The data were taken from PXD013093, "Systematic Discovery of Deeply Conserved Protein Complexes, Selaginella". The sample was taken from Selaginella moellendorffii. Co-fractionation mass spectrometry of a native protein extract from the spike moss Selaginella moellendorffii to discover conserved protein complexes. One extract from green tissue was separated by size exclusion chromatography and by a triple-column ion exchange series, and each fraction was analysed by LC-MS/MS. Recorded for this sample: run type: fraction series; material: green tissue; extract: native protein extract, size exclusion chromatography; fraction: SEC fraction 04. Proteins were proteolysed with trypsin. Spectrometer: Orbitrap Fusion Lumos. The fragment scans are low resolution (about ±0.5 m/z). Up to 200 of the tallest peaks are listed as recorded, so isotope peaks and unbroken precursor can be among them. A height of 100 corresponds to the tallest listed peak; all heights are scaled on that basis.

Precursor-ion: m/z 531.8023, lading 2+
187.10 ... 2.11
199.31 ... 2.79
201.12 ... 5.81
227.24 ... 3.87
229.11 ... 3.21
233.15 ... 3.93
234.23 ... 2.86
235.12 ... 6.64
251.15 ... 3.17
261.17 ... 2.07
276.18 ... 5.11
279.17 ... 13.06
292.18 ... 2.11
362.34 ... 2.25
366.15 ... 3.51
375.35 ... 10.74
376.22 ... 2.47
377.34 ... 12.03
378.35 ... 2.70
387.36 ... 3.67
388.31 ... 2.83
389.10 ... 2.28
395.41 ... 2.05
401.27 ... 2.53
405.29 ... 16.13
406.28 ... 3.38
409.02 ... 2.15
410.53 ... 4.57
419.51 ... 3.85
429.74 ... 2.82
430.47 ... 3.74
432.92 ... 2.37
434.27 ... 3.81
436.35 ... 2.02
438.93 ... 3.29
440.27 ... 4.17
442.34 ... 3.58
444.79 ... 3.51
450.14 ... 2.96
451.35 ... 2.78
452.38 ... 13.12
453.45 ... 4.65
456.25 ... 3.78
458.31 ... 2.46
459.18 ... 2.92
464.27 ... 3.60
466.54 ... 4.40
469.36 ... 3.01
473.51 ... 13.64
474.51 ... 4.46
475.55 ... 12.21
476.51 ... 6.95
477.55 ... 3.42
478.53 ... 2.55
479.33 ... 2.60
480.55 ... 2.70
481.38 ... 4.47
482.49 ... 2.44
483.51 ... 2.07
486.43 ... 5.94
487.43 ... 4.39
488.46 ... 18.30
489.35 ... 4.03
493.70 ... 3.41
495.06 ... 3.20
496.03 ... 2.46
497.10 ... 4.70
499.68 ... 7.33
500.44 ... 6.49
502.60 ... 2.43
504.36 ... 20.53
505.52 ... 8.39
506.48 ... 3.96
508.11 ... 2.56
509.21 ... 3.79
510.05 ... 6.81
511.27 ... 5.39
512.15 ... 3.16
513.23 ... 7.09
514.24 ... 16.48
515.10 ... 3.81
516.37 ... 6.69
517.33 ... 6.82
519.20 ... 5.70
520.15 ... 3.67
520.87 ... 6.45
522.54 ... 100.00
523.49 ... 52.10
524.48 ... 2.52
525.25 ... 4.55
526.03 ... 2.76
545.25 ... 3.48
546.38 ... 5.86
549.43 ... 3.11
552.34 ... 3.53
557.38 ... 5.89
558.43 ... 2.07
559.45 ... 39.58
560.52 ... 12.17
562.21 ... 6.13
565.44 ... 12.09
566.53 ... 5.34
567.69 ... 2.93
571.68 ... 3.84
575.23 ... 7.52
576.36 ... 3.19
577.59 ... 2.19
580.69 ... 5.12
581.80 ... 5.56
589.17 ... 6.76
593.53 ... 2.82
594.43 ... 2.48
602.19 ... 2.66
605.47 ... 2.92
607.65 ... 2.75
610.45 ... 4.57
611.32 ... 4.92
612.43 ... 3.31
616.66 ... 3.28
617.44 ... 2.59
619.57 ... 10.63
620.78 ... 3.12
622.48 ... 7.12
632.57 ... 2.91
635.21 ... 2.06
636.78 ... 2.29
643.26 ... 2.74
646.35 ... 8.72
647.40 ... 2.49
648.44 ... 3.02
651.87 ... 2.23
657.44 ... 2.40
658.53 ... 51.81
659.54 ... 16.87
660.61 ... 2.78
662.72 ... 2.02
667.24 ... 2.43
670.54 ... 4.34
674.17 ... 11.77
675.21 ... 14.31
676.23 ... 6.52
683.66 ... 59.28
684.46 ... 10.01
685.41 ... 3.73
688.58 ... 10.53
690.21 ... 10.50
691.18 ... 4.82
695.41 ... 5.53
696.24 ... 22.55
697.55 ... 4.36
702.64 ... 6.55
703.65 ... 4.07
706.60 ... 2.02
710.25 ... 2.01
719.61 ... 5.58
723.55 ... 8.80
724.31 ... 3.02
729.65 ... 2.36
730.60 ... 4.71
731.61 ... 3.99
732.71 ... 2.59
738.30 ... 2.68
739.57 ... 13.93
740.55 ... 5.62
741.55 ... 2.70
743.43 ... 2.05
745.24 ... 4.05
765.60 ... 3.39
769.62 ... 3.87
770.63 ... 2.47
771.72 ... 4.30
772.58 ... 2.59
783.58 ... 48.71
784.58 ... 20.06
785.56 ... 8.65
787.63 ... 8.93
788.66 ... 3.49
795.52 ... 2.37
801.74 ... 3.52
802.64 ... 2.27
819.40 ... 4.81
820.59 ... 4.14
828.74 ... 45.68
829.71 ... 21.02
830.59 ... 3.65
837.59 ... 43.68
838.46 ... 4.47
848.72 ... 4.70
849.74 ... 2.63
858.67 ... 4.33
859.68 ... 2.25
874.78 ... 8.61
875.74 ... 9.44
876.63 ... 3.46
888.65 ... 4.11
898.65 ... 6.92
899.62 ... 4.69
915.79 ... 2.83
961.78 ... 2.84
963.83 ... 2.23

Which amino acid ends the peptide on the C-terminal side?
R, that is, arginine.

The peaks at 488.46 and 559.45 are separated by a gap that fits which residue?
The difference is 70.99, which corresponds to alanine (A), residue mass 71.04.

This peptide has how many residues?
It contains 10 residues.

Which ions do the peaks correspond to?
375.35 y3+ +VTR | 488.46 y4+ +L | 559.45 y5+ +A | 658.53 y6+ +V | 828.74 y8+ +GL | 235.12 b2+ +SM[+15.9949] | 292.18 b3+ +G | 405.29 b4+ +L | 504.36 b5+ +V | 688.58 b7+ +AL | 787.63 b8+ +V | 557.38 b6-H2O+ | 377.34 a4+ or y7-H2O++ | 522.54 parent-H2O++ | 376.22 y3+ 13C | 406.28 b4+ 13C | 489.35 y4+ 13C | 505.52 b5+ 13C | 558.43 b6-H2O+ 13C | 560.52 y5+ 13C | 659.54 y6+ 13C | 788.66 b8+ 13C | 829.71 y8+ 13C

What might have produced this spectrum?
SM[+15.9949]GLVALVTR
Posterior probability: 99%
Other possibilities: n/a

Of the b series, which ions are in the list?
b2, b3, b4, b5, b7 and b8.

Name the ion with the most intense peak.
The annotation at m/z 522.54 is parent-H2O++, which stands for the whole peptide after loss of water.